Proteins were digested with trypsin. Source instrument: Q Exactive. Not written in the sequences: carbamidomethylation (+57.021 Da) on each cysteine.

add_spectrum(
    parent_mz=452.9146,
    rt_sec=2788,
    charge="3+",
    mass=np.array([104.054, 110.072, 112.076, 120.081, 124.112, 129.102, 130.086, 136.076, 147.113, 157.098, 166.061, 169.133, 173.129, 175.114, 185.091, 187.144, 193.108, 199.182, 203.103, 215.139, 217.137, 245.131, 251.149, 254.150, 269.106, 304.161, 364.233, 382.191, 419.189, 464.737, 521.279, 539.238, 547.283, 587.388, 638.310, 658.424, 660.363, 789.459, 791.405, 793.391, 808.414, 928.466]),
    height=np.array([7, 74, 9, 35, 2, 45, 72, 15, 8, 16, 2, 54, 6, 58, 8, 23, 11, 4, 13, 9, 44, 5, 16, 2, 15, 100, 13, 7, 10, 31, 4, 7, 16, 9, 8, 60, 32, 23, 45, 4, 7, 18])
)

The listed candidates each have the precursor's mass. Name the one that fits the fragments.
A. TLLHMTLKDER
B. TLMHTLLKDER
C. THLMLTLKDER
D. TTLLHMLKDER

D

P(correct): 0.99
Peaks accounted for: 304.16 -> y2; 110.07 -> immonium H; 791.41 -> y6; 660.36 -> y5; 464.74 -> y7++; 928.47 -> y7; 547.28 -> y4; 364.23 -> internal-LLH; 203.10 -> b2; 419.19 -> y3; 185.09 -> b2-H2O; 104.05 -> immonium M; 382.19 -> internal-LHM; 521.28 -> y8++